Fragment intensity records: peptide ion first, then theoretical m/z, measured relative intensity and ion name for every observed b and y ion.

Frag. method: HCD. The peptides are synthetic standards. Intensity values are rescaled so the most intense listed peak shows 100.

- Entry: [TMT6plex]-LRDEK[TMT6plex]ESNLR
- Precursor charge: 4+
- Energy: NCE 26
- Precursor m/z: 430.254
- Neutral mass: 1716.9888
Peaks
175.119 (77) (y1)
250.181 (10) (b2²⁺)
307.695 (45) (b3²⁺)
343.254 (8) (b1)
367.566 (10) (b5³⁺)
372.216 (18) (b4²⁺)
402.246 (12) (y3)
410.580 (32) (b6³⁺)
459.255 (10) (y9³⁺)
477.605 (100) (b8³⁺)
488.293 (48) (y6²⁺)
489.278 (35) (y4)
515.300 (75) (b9³⁺)
552.814 (38) (y7²⁺)
610.328 (15) (y8²⁺)
618.321 (27) (y5)
715.904 (12) (b8²⁺)

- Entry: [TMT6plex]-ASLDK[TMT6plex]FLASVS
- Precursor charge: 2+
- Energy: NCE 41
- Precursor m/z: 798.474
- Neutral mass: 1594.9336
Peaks
205.118 (2) (y2)
301.207 (24) (b1)
388.239 (24) (b2)
487.308 (32) (b5²⁺)
501.323 (13) (b3)
560.842 (68) (b6²⁺)
616.350 (100) (b4)
617.384 (66) (b7²⁺)
652.903 (45) (b8²⁺)
696.419 (24) (b9²⁺)
745.953 (2) (b10²⁺)
973.608 (5) (b5)
980.598 (9) (y7)
1095.625 (2) (y8)
1120.677 (7) (b6)
1208.709 (3) (y9)
1233.761 (5) (b7)
1295.741 (3) (y10)

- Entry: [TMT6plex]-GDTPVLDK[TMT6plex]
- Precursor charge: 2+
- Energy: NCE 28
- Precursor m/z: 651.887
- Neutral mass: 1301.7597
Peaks
287.192 (7) (b1)
376.276 (100) (y1)
402.219 (91) (b2)
491.303 (20) (y2)
503.266 (41) (b3)
600.319 (2) (b4)
604.387 (21) (y3)
699.387 (22) (b5)
703.455 (6) (y4)
800.508 (44) (y5)
812.472 (15) (b6)
901.556 (34) (y6)
927.498 (58) (b7)
1016.583 (4) (y7)

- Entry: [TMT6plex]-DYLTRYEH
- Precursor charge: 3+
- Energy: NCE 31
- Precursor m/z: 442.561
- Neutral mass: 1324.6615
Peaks
156.077 (58) (y1)
345.197 (28) (b1)
439.750 (29) (b5²⁺)
448.183 (4) (y3)
491.243 (12) (y7²⁺)
508.260 (44) (b2)
521.282 (9) (b6²⁺)
585.803 (100) (b7²⁺)
604.284 (5) (y4)
621.345 (14) (b3)
705.331 (16) (y5)
722.392 (3) (b4)
818.416 (6) (y6)
981.479 (4) (y7)

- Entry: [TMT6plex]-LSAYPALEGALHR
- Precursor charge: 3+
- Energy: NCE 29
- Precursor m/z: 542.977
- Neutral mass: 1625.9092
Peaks
175.119 (10) (y1)
248.653 (3) (y4²⁺)
277.164 (8) (y5²⁺)
312.178 (6) (y2)
341.685 (3) (y6²⁺)
343.254 (3) (b1)
398.227 (9) (y7²⁺)
425.262 (7) (y3)
430.286 (4) (b2)
433.746 (2) (y8²⁺)
482.272 (22) (y9²⁺)
496.299 (9) (y4)
501.323 (41) (b3)
553.320 (65) (y5)
664.387 (100) (b4)
682.363 (59) (y6)
761.440 (2) (b5)
795.447 (37) (y7)
832.477 (60) (b6)
866.484 (19) (y8)
945.561 (7) (b7)
963.537 (13) (y9)
1074.603 (2) (b8)

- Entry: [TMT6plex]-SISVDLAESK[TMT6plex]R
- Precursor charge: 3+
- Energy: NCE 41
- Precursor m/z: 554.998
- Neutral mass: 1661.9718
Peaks
175.119 (34) (y1)
266.692 (3) (y2²⁺)
310.208 (18) (y3²⁺)
317.202 (28) (b1)
374.729 (2) (y4²⁺)
410.248 (3) (y5²⁺)
430.286 (18) (b2)
466.790 (58) (y6²⁺)
517.318 (39) (b3)
524.303 (4) (y7²⁺)
573.838 (2) (y8²⁺)
616.387 (12) (b4)
617.354 (10) (y9²⁺)
673.896 (6) (y10²⁺)
731.414 (100) (b5)
744.937 (11) (b10²⁺)
748.451 (4) (y4)
819.489 (8) (y5)
844.498 (11) (b6)
915.535 (8) (b7)
932.573 (7) (y6)
1044.578 (3) (b8)
1047.600 (9) (y7)
1131.609 (1) (b9)
1146.668 (3) (y8)
1233.700 (6) (y9)

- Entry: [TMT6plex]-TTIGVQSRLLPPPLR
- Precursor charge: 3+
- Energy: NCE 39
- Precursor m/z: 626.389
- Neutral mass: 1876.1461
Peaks
175.119 (82) (y1)
241.658 (5) (y4²⁺)
288.203 (3) (y2)
290.184 (9) (y5²⁺)
331.218 (10) (b1)
385.256 (9) (y3)
432.266 (19) (b2)
481.319 (2) (y8²⁺)
482.309 (25) (y4)
524.835 (3) (y9²⁺)
536.819 (47) (b8²⁺)
545.350 (17) (b3)
579.361 (100) (y5)
593.361 (52) (b9²⁺)
602.371 (53) (b4)
649.903 (100) (b10²⁺)
666.909 (7) (y12²⁺)
692.445 (20) (y6)
698.430 (14) (b11²⁺)
701.440 (32) (b5)
723.451 (5) (y13²⁺)
746.956 (11) (b12²⁺)
773.975 (11) (y14²⁺)
795.482 (6) (b13²⁺)
805.529 (22) (y7)
829.498 (13) (b6)
852.024 (10) (b14²⁺)
916.530 (5) (b7)
1176.721 (2) (y10)
1185.715 (2) (b9)
1298.799 (3) (b10)

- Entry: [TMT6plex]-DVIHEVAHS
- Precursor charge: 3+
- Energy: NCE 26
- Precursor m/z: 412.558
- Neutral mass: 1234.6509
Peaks
106.050 (4) (y1)
243.109 (15) (y2)
314.146 (6) (y3)
340.162 (25) (y6²⁺)
345.197 (14) (b1)
347.708 (35) (b4²⁺)
396.704 (3) (y7²⁺)
412.229 (86) (b5²⁺)
413.214 (33) (y4)
444.266 (66) (b2)
446.238 (4) (y8²⁺)
461.763 (50) (b6²⁺)
497.282 (64) (b7²⁺)
542.257 (30) (y5)
557.350 (100) (b3)
565.811 (4) (b8²⁺)
679.316 (18) (y6)
694.409 (6) (b4)
922.520 (3) (b6)
993.557 (4) (b7)

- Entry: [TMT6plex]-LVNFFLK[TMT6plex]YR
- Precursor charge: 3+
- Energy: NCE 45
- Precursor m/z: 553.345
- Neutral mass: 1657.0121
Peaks
175.119 (56) (y1)
338.182 (13) (y2)
343.254 (69) (b1)
404.766 (2) (y4²⁺)
442.323 (50) (b2)
478.300 (4) (y5²⁺)
551.834 (4) (y6²⁺)
556.366 (100) (b3)
608.856 (7) (y7²⁺)
658.390 (11) (y8²⁺)
660.926 (3) (b7²⁺)
695.440 (8) (y3)
703.434 (41) (b4)
808.524 (9) (y4)
850.502 (20) (b5)
955.593 (11) (y5)
963.586 (8) (b6)
1102.661 (8) (y6)
1216.704 (13) (y7)
1315.772 (6) (y8)

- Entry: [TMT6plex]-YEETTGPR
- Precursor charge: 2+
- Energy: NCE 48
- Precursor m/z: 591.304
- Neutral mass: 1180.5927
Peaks
175.119 (86) (y1)
272.172 (33) (y2)
329.193 (36) (y3)
393.234 (70) (b1)
430.241 (23) (y4)
522.276 (100) (b2)
531.289 (50) (y5)
651.319 (91) (b3)
660.331 (30) (y6)
752.366 (43) (b4)
789.374 (19) (y7)
853.414 (14) (b5)
910.436 (13) (b6)

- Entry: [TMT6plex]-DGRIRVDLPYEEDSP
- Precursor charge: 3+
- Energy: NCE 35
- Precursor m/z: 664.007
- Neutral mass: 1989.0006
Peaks
116.071 (100) (y1)
203.103 (39) (y2)
345.197 (23) (b1)
414.256 (4) (b5²⁺)
463.790 (4) (b6²⁺)
521.304 (91) (b7²⁺)
577.846 (19) (b8²⁺)
707.904 (16) (b10²⁺)
772.425 (25) (b11²⁺)
836.946 (16) (b12²⁺)
894.460 (52) (b13²⁺)
937.976 (11) (b14²⁺)
949.415 (3) (y8)
1041.600 (4) (b7)

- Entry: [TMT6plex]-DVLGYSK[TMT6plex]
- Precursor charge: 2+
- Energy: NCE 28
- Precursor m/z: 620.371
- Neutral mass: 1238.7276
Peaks
345.197 (100) (b1)
376.276 (25) (y1)
444.266 (80) (b2)
463.308 (40) (y2)
557.350 (73) (b3)
614.371 (29) (b4)
626.371 (24) (y3)
683.393 (85) (y4)
777.434 (23) (b5)
796.477 (63) (y5)
864.466 (10) (b6)
895.545 (41) (y6)

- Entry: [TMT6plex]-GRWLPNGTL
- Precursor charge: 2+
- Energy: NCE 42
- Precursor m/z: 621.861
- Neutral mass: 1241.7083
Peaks
132.102 (56) (y1)
233.150 (50) (y2)
287.192 (16) (b1)
371.732 (47) (b4²⁺)
404.214 (6) (y4)
420.258 (38) (b5²⁺)
443.293 (100) (b2)
477.280 (88) (b6²⁺)
501.267 (66) (y5)
505.790 (47) (b7²⁺)
556.314 (28) (b8²⁺)
614.351 (38) (y6)
629.372 (38) (b3)
742.456 (41) (b4)
839.509 (9) (b5)
953.552 (19) (b6)
1010.573 (12) (b7)

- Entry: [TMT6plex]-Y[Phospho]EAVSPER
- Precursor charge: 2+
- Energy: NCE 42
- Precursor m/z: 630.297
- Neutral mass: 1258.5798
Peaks
175.119 (100) (y1)
304.162 (4) (y2)
401.214 (36) (y3)
473.200 (20) (b1)
488.246 (37) (y4)
587.315 (7) (y5)
602.242 (39) (b2)
658.352 (21) (y6)
673.280 (60) (b3)
772.348 (31) (b4)
787.394 (10) (y7)
859.380 (14) (b5)
1085.475 (8) (b7)